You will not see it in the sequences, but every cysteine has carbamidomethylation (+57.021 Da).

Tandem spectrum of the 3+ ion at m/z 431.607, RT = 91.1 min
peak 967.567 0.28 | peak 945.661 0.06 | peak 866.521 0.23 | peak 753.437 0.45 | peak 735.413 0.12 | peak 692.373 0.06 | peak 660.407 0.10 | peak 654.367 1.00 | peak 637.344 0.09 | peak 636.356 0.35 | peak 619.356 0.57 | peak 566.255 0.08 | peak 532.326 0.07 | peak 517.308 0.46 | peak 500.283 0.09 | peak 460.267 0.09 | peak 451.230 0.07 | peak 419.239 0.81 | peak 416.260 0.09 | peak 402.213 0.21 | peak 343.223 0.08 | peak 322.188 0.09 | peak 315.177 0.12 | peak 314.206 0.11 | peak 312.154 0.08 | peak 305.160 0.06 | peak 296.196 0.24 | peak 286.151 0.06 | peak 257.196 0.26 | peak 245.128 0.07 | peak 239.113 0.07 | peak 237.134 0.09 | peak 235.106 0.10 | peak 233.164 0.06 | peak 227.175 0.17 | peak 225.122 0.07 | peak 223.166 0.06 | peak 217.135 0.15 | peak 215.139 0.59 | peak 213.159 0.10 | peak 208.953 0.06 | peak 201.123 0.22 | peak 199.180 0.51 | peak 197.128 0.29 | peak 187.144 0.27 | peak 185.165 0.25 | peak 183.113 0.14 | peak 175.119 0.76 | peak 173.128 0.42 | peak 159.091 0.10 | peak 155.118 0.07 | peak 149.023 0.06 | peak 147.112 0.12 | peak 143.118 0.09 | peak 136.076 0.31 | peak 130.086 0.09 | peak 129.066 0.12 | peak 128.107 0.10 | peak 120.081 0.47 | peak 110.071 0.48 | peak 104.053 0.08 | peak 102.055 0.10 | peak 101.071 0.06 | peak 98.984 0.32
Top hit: ILVTLVHTLQR (prob. 99%)
Chemical formula: C59H105N17O15 | Calculated monoisotopic mass: 1291.7976 Da | Intensity explained: 41% | Bonds covered: 8 of 10 | Source protein: Acetyl-CoA acetyltransferase, cytosolic (A0A5K4F2Y1) | Protein's organism: Schistosoma mansoni | Neutral mass: 1291.799 Da
Peak assignments: 101.07 = immonium Q | 110.07 = immonium H | 175.12 = y1 | 199.18 = a2 | 227.18 = b2 | 286.15 = y2-NH3 | 296.20 = int LVT-H2O | 314.21 = int LVT | 416.26 = y3 | 500.28 = y4-NH3 | 517.31 = y4 | 636.36 = y5-H2O | 637.34 = y5-NH3 | 654.37 = y5 | 753.44 = y6 | 866.52 = y7 | 967.57 = y8

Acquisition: The sample originates from Schistosoma mansoni. Experimental condition: material: male head; time: adult, 45 days after mouse infection; sex: male. Proteins were subjected to digestion with trypsin.